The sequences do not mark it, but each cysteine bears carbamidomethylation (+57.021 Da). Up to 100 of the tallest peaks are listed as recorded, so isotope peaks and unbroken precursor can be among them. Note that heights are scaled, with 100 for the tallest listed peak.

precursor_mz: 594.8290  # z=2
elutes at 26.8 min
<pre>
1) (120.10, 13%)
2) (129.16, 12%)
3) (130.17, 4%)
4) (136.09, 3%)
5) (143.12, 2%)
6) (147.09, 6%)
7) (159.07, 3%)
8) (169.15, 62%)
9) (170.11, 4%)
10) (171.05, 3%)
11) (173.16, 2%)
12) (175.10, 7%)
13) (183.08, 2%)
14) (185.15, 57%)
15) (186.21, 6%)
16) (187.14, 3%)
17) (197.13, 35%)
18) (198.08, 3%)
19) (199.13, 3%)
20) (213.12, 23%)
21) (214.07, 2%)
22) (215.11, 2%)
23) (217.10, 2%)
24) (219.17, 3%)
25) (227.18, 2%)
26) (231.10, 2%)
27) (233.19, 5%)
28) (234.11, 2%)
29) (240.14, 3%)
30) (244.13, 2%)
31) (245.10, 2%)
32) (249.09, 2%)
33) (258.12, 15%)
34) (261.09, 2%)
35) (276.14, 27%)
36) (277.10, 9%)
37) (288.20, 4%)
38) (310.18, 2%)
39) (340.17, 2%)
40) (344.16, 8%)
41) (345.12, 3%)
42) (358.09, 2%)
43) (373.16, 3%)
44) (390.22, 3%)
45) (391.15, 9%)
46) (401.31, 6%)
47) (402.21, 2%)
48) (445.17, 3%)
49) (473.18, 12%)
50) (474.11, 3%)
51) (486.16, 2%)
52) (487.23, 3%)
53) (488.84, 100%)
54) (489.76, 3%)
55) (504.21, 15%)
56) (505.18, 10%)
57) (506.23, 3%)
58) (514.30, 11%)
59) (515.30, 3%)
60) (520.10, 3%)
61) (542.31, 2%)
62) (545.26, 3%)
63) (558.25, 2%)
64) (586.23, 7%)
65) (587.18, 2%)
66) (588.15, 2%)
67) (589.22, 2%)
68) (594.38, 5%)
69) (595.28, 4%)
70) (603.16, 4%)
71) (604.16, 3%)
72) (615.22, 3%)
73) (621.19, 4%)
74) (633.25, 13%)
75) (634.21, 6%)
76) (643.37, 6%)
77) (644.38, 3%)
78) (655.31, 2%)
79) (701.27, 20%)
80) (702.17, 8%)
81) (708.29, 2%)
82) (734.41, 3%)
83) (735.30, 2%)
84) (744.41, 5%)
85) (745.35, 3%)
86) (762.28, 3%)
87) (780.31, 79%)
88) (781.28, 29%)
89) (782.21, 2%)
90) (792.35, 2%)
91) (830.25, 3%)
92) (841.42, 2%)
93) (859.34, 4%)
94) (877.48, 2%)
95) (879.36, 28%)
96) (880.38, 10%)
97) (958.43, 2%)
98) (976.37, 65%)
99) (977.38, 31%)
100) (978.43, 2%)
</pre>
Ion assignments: 120.10 = imm. F; 147.09 = y1; 185.15 = a2; 213.12 = b2; 258.12 = y2-H2O; 276.14 = y2; 310.18 = b3; 373.16 = y3-H2O; 391.15 = y3; 487.23 = y4-NH3; 488.84 = y8^2+; 504.21 = y4; 615.22 = y5-H2O; 633.25 = y5; 634.21 = y5 iso1; 762.28 = y6-H2O; 780.31 = y6; 781.28 = y6 iso1; 879.36 = y7; 880.38 = y7 iso1; 958.43 = y8-H2O; 976.37 = y8; 977.38 = y8 iso1
Interpretation: VLPVFELDEK - very strong
Mods: none | Elemental formula: C56H89N11O17 | Calculated mass: 1187.6438 Da | Mass error: -0.3 ppm | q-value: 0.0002 | Protein: Protein MBD-R2 (MBD-R2, Q9VGA4) | Position in protein: 284-293 | Protein's organism: Drosophila melanogaster | Order taken from the database: V1-L2

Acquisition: Species listed for the study: Drosophila melanogaster and Homo sapiens. Digest: trypsin. Source instrument: Orbitrap Fusion. Fragment m/z values are accurate only to about 0.5.